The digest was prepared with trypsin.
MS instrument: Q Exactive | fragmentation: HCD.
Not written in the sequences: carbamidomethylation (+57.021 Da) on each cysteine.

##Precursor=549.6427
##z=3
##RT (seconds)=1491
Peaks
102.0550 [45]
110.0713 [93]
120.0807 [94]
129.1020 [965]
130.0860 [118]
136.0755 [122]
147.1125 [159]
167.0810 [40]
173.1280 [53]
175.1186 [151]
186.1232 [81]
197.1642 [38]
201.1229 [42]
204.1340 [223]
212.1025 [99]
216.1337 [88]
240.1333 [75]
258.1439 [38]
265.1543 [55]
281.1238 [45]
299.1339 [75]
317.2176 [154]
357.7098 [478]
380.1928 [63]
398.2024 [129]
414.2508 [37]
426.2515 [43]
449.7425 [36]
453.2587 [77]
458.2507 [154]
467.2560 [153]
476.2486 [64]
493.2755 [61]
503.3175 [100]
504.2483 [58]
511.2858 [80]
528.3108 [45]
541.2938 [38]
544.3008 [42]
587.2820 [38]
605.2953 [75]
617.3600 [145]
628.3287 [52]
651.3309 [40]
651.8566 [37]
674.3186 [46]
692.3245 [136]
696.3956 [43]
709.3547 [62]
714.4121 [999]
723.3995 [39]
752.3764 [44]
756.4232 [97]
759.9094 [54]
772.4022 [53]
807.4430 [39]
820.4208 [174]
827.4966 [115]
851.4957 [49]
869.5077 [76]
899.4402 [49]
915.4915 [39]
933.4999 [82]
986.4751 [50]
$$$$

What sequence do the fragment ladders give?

Neutral mass 1645.906 Da (precursor m/z 549.6427, 3+).

y series, C-terminal residue first, counted from water plus a proton (19.018):
y1 147.1125: +128.0947 = K
y2 204.1340: +57.0215 = G
y3 317.2176: +113.0836 = L/I
y5 503.3175: +186.0999 = perhaps S + V (order unknown)
y6 617.3600: +114.0425 = N
y7 714.4121: +97.0521 = P
y8 827.4966: +113.0845 = L/I
What remains between the final y ion and the whole peptide (MH+)? 819.42 = a gap (residues unknown)

b ladder, read from the N-terminal end, beginning with a proton (1.007):
b2 258.1439: +257.1366 = perhaps E + K, or R + T (order unknown)
b4 504.2483: +246.1044 = perhaps M(+15.99) + V (order unknown)
b5 605.2953: +101.0470 = T
b6 692.3245: +87.0292 = S
b7 820.4208: +128.0963 = K
b8 933.4999: +113.0791 = L/I

Together the steps give [gap 257.1366][gap 246.1044]TSKLPN[gap 186.0999]LGK, with each open stretch written as its mass. Any L could be I.

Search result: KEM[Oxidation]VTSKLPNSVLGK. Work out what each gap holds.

- KE: calculated 257.138, observed 257.1366
- M[Oxidation]V: calculated 246.104, observed 246.1044
- SV: calculated 186.100, observed 186.0999
The whole peptide comes to 1645.907 Da, against 1645.906 measured.

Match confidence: 0.99
Assigned peaks:
imm. E: 102.0550
y1-H2O: 129.1020
y1-NH3: 130.0860
y1: 147.1125
internal VT-CO: 173.1280
y2-H2O: 186.1232
internal VT: 201.1229
y2: 204.1340
internal PN: 212.1025
internal SK: 216.1337
b2-H2O: 240.1333
b2: 258.1439
internal PNS-H2O: 281.1238
internal PNS: 299.1339
y3: 317.2176
y7^2: 357.7098
internal PNSV: 398.2024
y8^2: 414.2508
b8-H2O^2: 458.2507
b8^2: 467.2560
a4: 476.2486
y5: 503.3175
b4: 504.2483
internal PNSVL: 511.2858
precursor-CH4SO^3: 528.3108
b5-CH4SO: 541.2938
b5-H2O: 587.2820
b5: 605.2953
y6: 617.3600
b6-CH4SO: 628.3287
b6-H2O: 674.3186
b6: 692.3245
y7-H2O: 696.3956
y7: 714.4121
b7-CH4SO: 756.4232
y14^2: 759.9094
b7: 820.4208
y8: 827.4966
b8-CH4SO: 869.5077
b8-H2O: 915.4915
b8: 933.4999